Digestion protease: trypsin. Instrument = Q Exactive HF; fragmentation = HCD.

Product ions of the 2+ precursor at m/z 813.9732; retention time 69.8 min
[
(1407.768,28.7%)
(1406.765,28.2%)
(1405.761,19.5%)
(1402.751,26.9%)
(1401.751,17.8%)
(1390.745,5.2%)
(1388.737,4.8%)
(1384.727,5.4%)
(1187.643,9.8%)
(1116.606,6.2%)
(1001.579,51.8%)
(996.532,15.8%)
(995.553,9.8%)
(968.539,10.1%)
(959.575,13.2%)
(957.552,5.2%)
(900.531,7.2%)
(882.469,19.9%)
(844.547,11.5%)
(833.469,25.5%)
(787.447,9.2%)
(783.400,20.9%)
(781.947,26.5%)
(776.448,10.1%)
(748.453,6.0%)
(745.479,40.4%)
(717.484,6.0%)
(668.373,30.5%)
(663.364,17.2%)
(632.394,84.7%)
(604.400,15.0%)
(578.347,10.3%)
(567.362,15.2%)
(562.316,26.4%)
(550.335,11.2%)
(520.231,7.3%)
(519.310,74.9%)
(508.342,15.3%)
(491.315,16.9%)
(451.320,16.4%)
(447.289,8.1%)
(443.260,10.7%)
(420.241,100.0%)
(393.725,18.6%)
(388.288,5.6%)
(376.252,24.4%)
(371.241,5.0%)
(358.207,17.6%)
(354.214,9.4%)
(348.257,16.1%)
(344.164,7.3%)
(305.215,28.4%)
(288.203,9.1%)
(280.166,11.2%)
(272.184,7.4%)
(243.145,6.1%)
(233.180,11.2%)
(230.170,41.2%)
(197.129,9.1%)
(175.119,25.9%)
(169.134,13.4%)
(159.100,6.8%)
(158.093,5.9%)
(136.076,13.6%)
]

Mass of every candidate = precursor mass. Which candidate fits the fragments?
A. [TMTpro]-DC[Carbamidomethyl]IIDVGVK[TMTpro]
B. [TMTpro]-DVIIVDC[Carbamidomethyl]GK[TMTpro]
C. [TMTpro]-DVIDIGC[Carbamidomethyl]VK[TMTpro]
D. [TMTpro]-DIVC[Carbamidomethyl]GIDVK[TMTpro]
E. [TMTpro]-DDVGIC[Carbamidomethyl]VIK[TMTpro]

Which one? B, [TMTpro]-DVIIVDC[Carbamidomethyl]GK[TMTpro]. Matching the b and y ions to the spectrum gives 2 for A, 12 for B, 5 for C, 4 for D and 2 for E.

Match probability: 0.99
Ions assigned: 305.215 (cleaved tag) | 420.241 (b1) | 451.320 (y1) | 491.315 (a2) | 508.342 (y2) | 519.310 (b2) | 604.400 (a3) | 632.394 (b3) | 668.373 (y3) | 717.484 (a4) | 745.479 (b4) | 783.400 (y4) | 844.547 (b5) | 882.469 (y5) | 959.575 (b6) | 995.553 (y6)
Probable co-eluting peptide: [TMTpro]-AADTIGYPVM[Oxidation]IR (2+, m/z 813.95): 175.119 (y1) | 288.203 (y2) | 447.289 (b2) | 562.316 (b3) | 663.364 (b4) | 776.448 (b5) | 833.469 (b6) | 996.532 (b7)